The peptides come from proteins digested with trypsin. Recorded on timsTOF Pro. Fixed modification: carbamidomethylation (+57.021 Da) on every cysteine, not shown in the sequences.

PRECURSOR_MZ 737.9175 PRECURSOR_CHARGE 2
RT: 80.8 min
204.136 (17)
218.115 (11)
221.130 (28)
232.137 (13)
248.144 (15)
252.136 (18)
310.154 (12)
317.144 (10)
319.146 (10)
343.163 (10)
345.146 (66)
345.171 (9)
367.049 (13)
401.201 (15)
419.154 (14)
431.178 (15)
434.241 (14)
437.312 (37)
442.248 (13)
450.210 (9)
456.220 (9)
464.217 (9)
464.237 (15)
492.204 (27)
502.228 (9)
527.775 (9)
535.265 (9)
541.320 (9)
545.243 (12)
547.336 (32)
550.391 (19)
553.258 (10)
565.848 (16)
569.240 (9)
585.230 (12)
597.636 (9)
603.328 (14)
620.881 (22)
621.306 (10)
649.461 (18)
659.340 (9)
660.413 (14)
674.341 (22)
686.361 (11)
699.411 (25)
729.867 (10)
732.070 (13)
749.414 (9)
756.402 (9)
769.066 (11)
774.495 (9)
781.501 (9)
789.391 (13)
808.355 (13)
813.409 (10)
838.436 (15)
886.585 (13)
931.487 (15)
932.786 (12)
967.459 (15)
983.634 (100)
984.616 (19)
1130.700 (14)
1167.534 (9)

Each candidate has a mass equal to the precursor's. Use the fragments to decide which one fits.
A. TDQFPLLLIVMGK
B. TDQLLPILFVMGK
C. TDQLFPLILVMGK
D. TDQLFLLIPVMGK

Option: A; peptide: TDQFPLLLIVMGK. How many b and y ions does each candidate match? 10 for A, 5 for B, 7 for C and 5 for D.

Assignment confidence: almost certain, 99%
Peak labels:
204.136 → y2
317.144 → a3
345.146 → b3
434.241 → y4
437.312 → int(PLLL)
464.217 → a4
492.204 → b4
547.336 → y5
565.848 → y10 2+
649.461 → int(PLLLIV)
660.413 → y6
886.585 → y8
983.634 → y9
1130.700 → y10